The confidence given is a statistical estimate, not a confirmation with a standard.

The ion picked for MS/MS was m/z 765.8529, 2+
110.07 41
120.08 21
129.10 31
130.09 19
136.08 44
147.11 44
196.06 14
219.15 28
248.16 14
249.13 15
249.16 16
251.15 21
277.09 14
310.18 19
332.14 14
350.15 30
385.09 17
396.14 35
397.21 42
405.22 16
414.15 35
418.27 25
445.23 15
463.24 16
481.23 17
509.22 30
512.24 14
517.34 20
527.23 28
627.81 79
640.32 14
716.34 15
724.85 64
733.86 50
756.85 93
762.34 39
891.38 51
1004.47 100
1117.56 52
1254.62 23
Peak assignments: 147.11 y(1) +K | 310.18 y(2) +Y | 397.21 y(3) +S | 512.24 y(4) +D | 762.34 y(6) +SY | 891.38 y(7) +E | 1004.47 y(8) +L | 1117.56 y(9) +L | 1254.62 y(10) +H | 627.81 y(10)++ | 277.09 b(2) +EM[+15.9949] | 414.15 b(3) +H | 527.23 b(4) +L | 640.32 b(5) +L | 129.10 y(1)-H2O | 130.09 y(1)-NH3 | 350.15 b(3)-CH4SO | 396.14 b(3)-H2O | 463.24 b(4)-CH4SO | 509.22 b(4)-H2O | 733.86 precursor-CH4SO++ | 756.85 precursor-H2O++ | 251.15 HL internal | 110.07 H immonium | 136.08 Y immonium
Suggested sequence: EM[+15.9949]HLLESYDSYK - almost certain
Modified residues: oxidation on M2
Chemical formula: C67H99N15O24S
Calculated mass: 1529.6708 Da
Share of listed intensity explained: 76%
Source protein: DNA-directed RNA polymerase subunit omega (rpoZ, A0AAW9K9V3)
Neutral mass: 1529.691 Da

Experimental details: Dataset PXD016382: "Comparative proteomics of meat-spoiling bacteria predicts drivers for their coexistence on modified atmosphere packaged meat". Conditions of this sample: material: bacterial cells; medium: meat simulation medium; time: exponential growth phase. Proteins were cut into peptides with trypsin. Instrument used: Q Exactive HF-X. Fragmentation used: HCD.